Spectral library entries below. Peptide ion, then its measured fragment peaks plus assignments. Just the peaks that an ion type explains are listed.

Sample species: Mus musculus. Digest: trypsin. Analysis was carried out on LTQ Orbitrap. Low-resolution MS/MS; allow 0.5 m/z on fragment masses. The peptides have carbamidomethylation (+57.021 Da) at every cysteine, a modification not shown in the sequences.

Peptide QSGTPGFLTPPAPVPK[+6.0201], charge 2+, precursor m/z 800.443
mz=357.12, abundance=26, ann=b4-NH3
mz=374.28, abundance=76, ann=b4
mz=614.09, abundance=263, ann=y12 2+
mz=711.43, abundance=462, ann=y7
mz=712.47, abundance=109, ann=y7 isotope
mz=770.46, abundance=75, ann=b8-H2O
mz=788.25, abundance=31, ann=b8
mz=791.73, abundance=1000, ann=prec-H2O 2+
mz=812.52, abundance=137, ann=y8
mz=813.45, abundance=30, ann=y8 isotope
mz=871.31, abundance=90, ann=b9-H2O
mz=872.43, abundance=128, ann=b9-NH3
mz=873.51, abundance=30, ann=b9-NH3 isotope
mz=889.45, abundance=52, ann=b9
mz=925.52, abundance=125, ann=y9
mz=926.66, abundance=52, ann=y9 isotope
mz=1226.68, abundance=488, ann=y12
mz=1227.84, abundance=199, ann=y12 isotope
mz=1332.57, abundance=31, ann=b14-H2O
Conf.: 99%

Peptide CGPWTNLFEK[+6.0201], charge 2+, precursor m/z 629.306
mz=282.27, abundance=33, ann=y2
mz=429.36, abundance=135, ann=y3
mz=473.33, abundance=66, ann=a4
mz=501.24, abundance=50, ann=b4
mz=511.91, abundance=114, ann=y8-H2O 2+
mz=520.81, abundance=460, ann=y8 2+
mz=584.43, abundance=62, ann=b5-H2O
mz=585.59, abundance=21, ann=b5-H2O isotope
mz=620.37, abundance=1000, ann=prec-H2O 2+
mz=639.43, abundance=26, ann=y5-NH3
mz=656.49, abundance=117, ann=y5
mz=699.33, abundance=36, ann=b6-NH3
mz=757.64, abundance=332, ann=y6
mz=811.60, abundance=44, ann=b7-H2O
mz=812.38, abundance=53, ann=b7-NH3
mz=829.43, abundance=41, ann=b7
mz=943.68, abundance=52, ann=y7
mz=959.36, abundance=81, ann=b8-NH3
mz=1040.59, abundance=411, ann=y8
mz=1041.63, abundance=34, ann=y8 isotope
mz=1088.58, abundance=40, ann=b9-NH3
mz=1105.49, abundance=53, ann=b9
Conf.: 99%

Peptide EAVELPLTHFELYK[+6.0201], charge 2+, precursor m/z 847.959
mz=282.19, abundance=81, ann=b3-H2O
mz=524.21, abundance=66, ann=b5-H2O
mz=577.64, abundance=112, ann=y9 2+
mz=835.59, abundance=79, ann=b8-H2O
mz=838.94, abundance=433, ann=prec-H2O 2+
mz=943.59, abundance=182, ann=y7
mz=1136.64, abundance=131, ann=y9-NH3
mz=1153.61, abundance=1000, ann=y9
mz=1266.61, abundance=281, ann=y10 or b11
mz=1395.73, abundance=106, ann=y11
Conf.: 99%